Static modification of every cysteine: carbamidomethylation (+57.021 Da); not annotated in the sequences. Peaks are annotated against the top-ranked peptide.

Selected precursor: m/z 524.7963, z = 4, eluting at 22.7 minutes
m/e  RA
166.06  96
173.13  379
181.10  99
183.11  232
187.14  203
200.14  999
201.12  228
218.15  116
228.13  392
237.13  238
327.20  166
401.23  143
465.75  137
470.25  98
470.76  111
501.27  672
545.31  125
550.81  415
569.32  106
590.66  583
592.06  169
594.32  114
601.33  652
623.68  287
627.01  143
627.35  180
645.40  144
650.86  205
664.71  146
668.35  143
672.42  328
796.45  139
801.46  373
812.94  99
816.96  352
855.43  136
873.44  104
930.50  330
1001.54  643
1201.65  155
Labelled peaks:
218.15 y2 +AK
672.42 y7
801.46 y8 +E
401.23 y8^2
930.50 y9 +E
465.75 y9^2
1001.54 y10 +A
501.27 y10^2
550.81 y11^2 +V
1201.65 y12 +T
601.33 y12^2
650.86 y13^2 +V
816.96 y16^2 +GFK
590.66 y17^3 +H
623.68 y18^3 +V
228.13 b2 +NL
327.20 b3 +V
668.35 b6 +HGF
796.45 b7 +K
627.01 b18^3
201.12 y2-NH3
200.14 a2
237.13 int(VH)
470.25 int(HGFK)
627.35 b18^3+i
Potential peptides:
* NLVHGFKVTVAEEGARGLAK (prob. 99%)
Molecular formula: C93H154N28O27
Calculated monoisotopic mass: 2095.1538 Da
Explained intensity: 78%
Bond coverage: 12 of 19
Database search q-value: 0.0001
Protein match: Phosphate carrier protein, mitochondrial (Mpcp2, Q9XZE4)
Residues: 99-118
Taxon: Drosophila melanogaster
Observed mass: 2095.156 Da

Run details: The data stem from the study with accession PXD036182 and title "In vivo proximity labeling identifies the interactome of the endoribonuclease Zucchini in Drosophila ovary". The sample comes from Drosophila melanogaster. For digestion, trypsin was used. Recorded with HCD fragmentation (instrument: Orbitrap Eclipse).